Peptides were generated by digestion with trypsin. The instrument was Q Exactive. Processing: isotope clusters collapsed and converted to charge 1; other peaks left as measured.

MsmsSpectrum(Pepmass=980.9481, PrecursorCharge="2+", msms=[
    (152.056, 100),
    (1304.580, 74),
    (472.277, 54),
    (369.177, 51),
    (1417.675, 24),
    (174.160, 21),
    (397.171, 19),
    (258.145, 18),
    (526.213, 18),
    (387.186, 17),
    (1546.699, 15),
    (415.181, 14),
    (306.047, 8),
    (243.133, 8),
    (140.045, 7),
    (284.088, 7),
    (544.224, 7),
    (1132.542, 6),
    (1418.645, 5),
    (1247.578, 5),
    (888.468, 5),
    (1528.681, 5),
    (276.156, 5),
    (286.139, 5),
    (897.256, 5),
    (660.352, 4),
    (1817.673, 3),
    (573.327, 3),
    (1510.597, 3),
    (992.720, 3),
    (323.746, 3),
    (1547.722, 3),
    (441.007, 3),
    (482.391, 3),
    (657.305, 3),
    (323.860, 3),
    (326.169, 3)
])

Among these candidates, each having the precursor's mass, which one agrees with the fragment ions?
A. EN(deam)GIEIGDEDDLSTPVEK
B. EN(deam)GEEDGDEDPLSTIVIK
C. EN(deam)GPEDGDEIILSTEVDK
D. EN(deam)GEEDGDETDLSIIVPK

A
b and y ion matches: 13 for A, 0 for B, 0 for C and 0 for D.

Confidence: strong
Identified fragments: 1304.580 = y12; 472.277 = y4; 1417.675 = y13; 397.171 = b4-H2O; 258.145 = y2-H2O; 526.213 = b5-H2O; 387.186 = a4; 1546.699 = y14; 415.181 = b4; 243.133 = IE internal; 284.088 = b3-H2O; 544.224 = b5; 1132.542 = y10; 1247.578 = y11; 888.468 = y8; 1528.681 = y14-H2O; 276.156 = y2; 286.139 = N(deam)GI internal; 660.352 = y6; 573.327 = y5; 657.305 = b6; 326.169 = PVE internal